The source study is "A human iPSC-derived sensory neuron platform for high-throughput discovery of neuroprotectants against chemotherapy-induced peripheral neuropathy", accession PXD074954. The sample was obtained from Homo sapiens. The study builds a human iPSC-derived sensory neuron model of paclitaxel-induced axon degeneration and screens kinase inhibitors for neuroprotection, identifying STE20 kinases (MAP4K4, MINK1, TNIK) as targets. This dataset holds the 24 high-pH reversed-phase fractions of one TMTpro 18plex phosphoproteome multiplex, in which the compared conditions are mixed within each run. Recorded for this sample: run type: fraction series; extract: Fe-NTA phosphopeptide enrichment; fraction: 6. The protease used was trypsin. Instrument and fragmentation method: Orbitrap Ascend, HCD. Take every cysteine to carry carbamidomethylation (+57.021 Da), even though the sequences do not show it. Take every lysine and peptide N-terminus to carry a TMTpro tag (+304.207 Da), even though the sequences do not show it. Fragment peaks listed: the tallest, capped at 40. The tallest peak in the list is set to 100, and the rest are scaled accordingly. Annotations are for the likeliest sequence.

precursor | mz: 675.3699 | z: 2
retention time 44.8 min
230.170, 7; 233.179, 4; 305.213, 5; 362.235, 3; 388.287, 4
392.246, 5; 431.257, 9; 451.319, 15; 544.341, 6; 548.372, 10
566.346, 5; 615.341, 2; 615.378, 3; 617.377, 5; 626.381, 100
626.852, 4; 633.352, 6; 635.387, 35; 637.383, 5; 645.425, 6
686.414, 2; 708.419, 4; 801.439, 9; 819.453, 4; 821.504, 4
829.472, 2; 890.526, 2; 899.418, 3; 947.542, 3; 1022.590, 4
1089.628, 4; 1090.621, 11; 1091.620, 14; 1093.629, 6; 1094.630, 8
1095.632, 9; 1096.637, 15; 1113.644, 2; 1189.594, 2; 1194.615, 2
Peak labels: 451.319 = y1 +K | 566.346 = y2 +D | 637.383 = y3 +A | 708.419 = y4 +A | 821.504 = y5 +L | 362.235 = b1 +G | 899.418 = b6 | 890.526 = y6-H3PO4 | 431.257 = b2-H3PO4 | 544.341 = b3-H3PO4 | 615.378 = b4-H3PO4 | 686.414 = b5-H3PO4 | 801.439 = b6-H3PO4 | 626.381 = p-H3PO4++ | 305.213 = tag ion
Putative peptide: GS[+79.9663]LAADK [confident]
Monoisotopic mass: 1348.7249 Da
Error: +0.3 ppm
Matched intensity: 50%
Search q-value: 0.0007
Organism: Homo sapiens
Precursor neutral mass: 1348.725 Da